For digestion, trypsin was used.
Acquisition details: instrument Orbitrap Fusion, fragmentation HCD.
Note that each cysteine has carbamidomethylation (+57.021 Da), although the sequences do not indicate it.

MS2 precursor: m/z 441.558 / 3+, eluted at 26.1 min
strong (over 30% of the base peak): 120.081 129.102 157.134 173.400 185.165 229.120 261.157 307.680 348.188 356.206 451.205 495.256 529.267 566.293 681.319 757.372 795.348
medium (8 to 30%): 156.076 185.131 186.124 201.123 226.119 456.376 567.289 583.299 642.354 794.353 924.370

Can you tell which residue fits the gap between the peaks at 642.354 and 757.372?
Spacing 115.018 -> aspartate (D), residue mass 115.027.

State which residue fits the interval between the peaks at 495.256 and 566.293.
With a residue mass of 71.037, alanine (A) matches the gap of 71.037.

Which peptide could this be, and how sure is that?
GKQ(deam)VDLDAFSNK
Assignment confidence: 95%

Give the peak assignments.
imm F at 120.081 | y1-H2O at 129.102 | b2 at 186.124 | internal Q(deam)V-CO at 201.123 | internal Q(deam)V at 229.120 | y2 at 261.157 | y3 at 348.188 | y4 at 495.256 | b5 at 529.267 | y5 at 566.293 | b6 at 642.354 | y6 at 681.319 | b7 at 757.372